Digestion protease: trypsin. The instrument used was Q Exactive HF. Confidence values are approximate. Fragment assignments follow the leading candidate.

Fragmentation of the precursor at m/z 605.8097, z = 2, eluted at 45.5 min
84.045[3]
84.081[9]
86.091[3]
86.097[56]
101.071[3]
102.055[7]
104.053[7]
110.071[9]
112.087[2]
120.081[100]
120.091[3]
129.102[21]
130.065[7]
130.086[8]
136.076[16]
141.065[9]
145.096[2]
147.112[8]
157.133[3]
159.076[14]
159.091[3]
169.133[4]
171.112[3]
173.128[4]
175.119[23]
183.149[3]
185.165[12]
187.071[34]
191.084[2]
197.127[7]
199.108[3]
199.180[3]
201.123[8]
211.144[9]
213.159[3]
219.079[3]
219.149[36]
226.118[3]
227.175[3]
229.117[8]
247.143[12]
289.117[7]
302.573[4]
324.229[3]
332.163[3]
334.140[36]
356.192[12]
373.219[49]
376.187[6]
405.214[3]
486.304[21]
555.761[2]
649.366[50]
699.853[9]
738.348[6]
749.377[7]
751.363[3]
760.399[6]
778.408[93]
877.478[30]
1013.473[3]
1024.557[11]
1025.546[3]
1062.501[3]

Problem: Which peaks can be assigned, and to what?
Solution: 84.045 -> Imm-E-H2O; 86.097 -> Imm-L/I; 102.055 -> Imm-E; 112.087 -> Imm-R-NH3; 120.081 -> Imm-F; 136.076 -> Imm-Y; 159.076 -> a2; 171.112 -> internal-PT-CO; 175.119 -> y1; 183.149 -> internal-IP-CO; 187.071 -> b2; 199.108 -> internal-PT; 201.123 -> internal-VE-CO; 211.144 -> internal-IP; 219.149 -> internal-FV-CO; 229.117 -> internal-VE; 247.143 -> internal-FV; 334.140 -> b3; 356.192 -> y3-NH3; 373.219 -> y3; 376.187 -> internal-Q[Deamidated]FV; 486.304 -> y4; 649.366 -> y5; 760.399 -> y6-H2O; 778.408 -> y6; 877.478 -> y7

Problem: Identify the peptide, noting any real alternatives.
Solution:
- GQ[Deamidated]FVEYIPTR (very high)